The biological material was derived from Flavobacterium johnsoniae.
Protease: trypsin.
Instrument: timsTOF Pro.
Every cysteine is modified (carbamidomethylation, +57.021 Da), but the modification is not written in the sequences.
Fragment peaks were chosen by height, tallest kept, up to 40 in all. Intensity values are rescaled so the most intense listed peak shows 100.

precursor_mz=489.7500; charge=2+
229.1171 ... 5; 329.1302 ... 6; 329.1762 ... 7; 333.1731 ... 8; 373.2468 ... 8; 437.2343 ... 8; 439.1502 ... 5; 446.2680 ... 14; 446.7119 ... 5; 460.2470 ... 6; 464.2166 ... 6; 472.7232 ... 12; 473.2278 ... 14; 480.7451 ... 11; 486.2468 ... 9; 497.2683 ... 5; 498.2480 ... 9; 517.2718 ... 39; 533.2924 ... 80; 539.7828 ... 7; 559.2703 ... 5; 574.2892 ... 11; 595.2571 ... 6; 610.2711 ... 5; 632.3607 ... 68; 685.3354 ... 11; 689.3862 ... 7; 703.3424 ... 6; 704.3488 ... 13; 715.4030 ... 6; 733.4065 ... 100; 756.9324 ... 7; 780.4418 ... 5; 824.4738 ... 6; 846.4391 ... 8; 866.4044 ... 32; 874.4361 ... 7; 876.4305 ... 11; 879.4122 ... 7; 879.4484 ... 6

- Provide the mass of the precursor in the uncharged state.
  By the relation M = (m/z − 1.00728) × 2, M is 977.485 Da.

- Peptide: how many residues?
  Its length is 9 residues.

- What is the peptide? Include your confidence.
  NMTVSLADK - 99%

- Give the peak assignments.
  329.1302 (b3-H2O) | 333.1731 (y3) | 446.2680 (y4) | 480.7451 (prec-H2O^2) | 533.2924 (y5) | 632.3607 (y6) | 715.4030 (y7-H2O) | 733.4065 (y7) | 846.4391 (y8-H2O)

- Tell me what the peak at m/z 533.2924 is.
  m/z 533.2924 is due to y5, that is, the last 5 residues (SLADK), charge 1+.

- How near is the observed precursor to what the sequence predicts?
  The computed m/z is 489.7499; the error is therefore +0.3 ppm.

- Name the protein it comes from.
  Glycerol-3-phosphate dehydrogenase (SAMN05444388_10950, A0A1M5RXL9), residues 94 to 102 (shared; other genes: 1).